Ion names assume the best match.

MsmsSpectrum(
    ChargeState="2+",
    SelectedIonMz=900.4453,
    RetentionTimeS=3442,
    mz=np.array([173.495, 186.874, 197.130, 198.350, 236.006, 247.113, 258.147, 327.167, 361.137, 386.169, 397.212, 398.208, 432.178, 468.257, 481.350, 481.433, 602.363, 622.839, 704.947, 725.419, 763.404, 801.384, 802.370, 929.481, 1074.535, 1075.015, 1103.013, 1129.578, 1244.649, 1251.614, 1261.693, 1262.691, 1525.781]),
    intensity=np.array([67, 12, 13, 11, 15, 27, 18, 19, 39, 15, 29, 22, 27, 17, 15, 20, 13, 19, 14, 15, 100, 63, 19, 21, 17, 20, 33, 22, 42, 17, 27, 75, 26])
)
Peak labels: 801.38 is y(7); 929.48 is y(8); 1525.78 is y(14); 763.40 is y(14)(2+); 258.15 is y(2)-NH3; 247.11 is a(2); 397.21 is int(PALD)
Likeliest peptide: C(+58.01)IPALDSLKPANEDQK (probable)
Chemical formula: C76H126N20O28S
Calculated monoisotopic mass: 1798.8771 Da
Precursor mass error: -0.6 ppm
Share of listed intensity explained: 31%
From protein: 60 kDa heat shock protein, mitochondrial (Hspd1, P63038)
Location: 447-462
Species: Mus musculus
Neutral mass: 1798.876 Da
Order not fixed by the main ion series: C1-I2, P3-L8, P10-K16

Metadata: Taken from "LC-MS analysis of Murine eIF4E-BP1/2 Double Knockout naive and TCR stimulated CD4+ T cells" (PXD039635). This one is from Mus musculus. Sample conditions: material: CD4+ T cells. The proteins underwent trypsin digestion. Spectra were acquired on Orbitrap Fusion.